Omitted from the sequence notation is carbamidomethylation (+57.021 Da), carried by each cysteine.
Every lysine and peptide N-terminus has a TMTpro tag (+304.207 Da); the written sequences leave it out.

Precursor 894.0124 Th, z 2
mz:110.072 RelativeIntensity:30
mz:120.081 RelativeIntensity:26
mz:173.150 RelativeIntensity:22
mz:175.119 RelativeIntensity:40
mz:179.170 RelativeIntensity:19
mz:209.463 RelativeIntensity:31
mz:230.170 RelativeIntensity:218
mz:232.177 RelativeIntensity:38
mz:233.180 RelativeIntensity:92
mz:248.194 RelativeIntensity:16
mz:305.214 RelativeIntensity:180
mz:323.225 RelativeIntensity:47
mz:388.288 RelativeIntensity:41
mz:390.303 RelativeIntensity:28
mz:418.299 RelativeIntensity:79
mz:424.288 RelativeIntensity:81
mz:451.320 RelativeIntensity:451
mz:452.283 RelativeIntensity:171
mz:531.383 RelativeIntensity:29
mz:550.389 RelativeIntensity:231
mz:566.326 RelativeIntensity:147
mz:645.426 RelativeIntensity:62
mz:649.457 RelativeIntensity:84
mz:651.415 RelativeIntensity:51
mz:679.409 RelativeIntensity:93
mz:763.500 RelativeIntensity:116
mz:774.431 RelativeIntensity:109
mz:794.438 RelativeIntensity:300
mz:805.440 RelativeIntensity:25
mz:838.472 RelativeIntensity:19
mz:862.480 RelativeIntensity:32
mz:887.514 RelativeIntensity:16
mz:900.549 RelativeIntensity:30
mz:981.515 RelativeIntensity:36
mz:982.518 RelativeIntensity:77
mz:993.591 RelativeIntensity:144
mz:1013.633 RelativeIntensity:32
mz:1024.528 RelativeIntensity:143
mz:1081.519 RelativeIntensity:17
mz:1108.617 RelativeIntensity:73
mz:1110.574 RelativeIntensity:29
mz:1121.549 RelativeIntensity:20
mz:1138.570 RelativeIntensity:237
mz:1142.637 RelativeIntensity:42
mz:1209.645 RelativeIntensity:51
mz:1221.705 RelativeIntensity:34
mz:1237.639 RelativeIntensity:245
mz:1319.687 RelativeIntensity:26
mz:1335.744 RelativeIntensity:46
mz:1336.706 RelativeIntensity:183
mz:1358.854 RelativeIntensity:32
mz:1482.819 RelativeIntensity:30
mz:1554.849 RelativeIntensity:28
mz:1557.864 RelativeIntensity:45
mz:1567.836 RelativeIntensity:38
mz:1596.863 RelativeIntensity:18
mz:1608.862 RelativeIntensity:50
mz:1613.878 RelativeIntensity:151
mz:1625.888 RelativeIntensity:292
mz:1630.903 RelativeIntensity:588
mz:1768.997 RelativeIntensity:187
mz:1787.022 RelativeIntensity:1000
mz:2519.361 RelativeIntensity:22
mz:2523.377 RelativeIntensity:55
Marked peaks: 451.320 -> y1 | 550.389 -> y2 | 649.457 -> y3 | 763.500 -> y4 | 993.591 -> y6 | 1108.617 -> y7 | 1221.705 -> y8 | 1335.744 -> y9 | 452.283 -> b1 | 566.326 -> b2 | 679.409 -> b3 | 794.438 -> b4 | 1024.528 -> b6 | 1138.570 -> b7 | 1237.639 -> b8 | 1336.706 -> b9 | 1121.549 -> b7-NH3 | 1319.687 -> b9-NH3 | 424.288 -> a1 | 651.415 -> a3 | 1110.574 -> a7 | 1209.645 -> a8 | 1787.022 -> p | 120.081 -> F immonium | 305.214 -> tag ion
Interpretation: FNLDTENVVK
Confidence: 0.99
Runners-up: none
Modifications: only the fixed ones; Calculated mass: 1786.0122 Da; Precursor mass error: -1.1 ppm; Intensity explained: 60%; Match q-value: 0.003; Protein match: Integrin alpha-6 isoform X2 (ITGA6, A0A9F2QZ15); Residues: 17-26; Precursor neutral mass: 1786.010 Da; Cleavage: one end was not made by the enzyme

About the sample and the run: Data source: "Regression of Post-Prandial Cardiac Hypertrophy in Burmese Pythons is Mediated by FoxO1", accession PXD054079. The sample is from Python bivittatus. Sample conditions: material: heart ventricle tissue; mixed: pooled feeding timepoints (TMT multiplex). Digestion protease: trypsin. Acquisition instrument: Q Exactive HF-X. These are deconvoluted peaks, so an ion of higher charge, the precursor included, can appear at its 1+ m/z.